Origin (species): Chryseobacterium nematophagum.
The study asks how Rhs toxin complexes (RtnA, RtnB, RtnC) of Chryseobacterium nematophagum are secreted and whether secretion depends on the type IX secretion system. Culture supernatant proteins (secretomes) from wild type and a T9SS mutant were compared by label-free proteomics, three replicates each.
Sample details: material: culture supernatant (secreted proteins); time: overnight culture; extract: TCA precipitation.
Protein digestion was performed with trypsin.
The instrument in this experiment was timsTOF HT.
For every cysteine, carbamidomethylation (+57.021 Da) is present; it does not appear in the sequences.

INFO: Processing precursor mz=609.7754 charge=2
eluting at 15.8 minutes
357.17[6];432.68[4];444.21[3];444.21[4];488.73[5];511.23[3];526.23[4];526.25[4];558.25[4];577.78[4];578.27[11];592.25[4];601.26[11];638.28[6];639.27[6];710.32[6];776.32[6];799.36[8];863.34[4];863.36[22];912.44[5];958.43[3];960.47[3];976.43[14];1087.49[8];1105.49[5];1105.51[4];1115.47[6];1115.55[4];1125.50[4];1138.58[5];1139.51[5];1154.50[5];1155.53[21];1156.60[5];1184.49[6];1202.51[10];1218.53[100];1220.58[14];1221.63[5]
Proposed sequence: NELSHQSM(+15.99)EK
Estimated probability: 0.90
Modifications: oxidation on M8
Calculated mass: 1217.5347 Da
Intensity explained: 10%
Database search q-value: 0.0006
Order not fixed by the main ion series: N1-L3, Q6-K10
Interpreted peaks:
- y5, 638.28
- b3, 357.17
- b4, 444.21
- y8-NH3, 958.43
- y9-NH3, 1087.49
- precursor-NH3++, 601.26